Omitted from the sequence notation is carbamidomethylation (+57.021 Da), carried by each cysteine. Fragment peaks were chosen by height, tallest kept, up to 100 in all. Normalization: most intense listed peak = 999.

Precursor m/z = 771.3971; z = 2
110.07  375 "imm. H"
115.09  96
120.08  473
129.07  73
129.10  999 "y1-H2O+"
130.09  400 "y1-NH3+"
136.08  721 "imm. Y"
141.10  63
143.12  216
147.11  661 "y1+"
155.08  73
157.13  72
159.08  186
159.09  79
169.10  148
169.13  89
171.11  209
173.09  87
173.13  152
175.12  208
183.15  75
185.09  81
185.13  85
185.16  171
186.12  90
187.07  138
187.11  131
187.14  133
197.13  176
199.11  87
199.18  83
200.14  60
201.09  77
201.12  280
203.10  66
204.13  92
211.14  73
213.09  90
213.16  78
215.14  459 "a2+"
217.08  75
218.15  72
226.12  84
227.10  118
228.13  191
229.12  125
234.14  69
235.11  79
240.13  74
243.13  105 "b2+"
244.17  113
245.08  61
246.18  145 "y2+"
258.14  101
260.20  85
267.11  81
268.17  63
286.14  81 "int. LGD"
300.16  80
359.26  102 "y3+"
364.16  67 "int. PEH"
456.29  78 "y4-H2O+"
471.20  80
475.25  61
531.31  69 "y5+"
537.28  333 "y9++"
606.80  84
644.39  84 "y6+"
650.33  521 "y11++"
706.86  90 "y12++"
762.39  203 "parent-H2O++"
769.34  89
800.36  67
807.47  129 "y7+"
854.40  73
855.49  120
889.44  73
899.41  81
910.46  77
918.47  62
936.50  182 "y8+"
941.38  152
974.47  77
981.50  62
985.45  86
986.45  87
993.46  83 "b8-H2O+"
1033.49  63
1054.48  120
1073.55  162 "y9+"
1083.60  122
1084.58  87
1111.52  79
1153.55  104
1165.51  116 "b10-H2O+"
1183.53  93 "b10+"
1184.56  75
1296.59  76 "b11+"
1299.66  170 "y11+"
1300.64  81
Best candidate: ELPEHEYLGDLVK 0.99
Mods: none; Chemical formula: C70H108N16O23; Calculated monoisotopic mass: 1540.7773 Da; Matched intensity: 45%; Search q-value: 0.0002; Neutral mass: 1540.780 Da

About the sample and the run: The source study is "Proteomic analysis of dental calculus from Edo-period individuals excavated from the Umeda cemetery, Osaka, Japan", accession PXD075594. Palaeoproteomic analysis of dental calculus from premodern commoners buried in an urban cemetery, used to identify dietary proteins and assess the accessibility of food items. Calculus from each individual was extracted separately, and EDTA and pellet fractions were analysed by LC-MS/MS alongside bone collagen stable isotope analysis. Conditions of this sample: organism: Homo sapiens; material: dental calculus (archaeological). The proteins were cleaved with trypsin. Recorded with HCD fragmentation (instrument: Q Exactive Plus).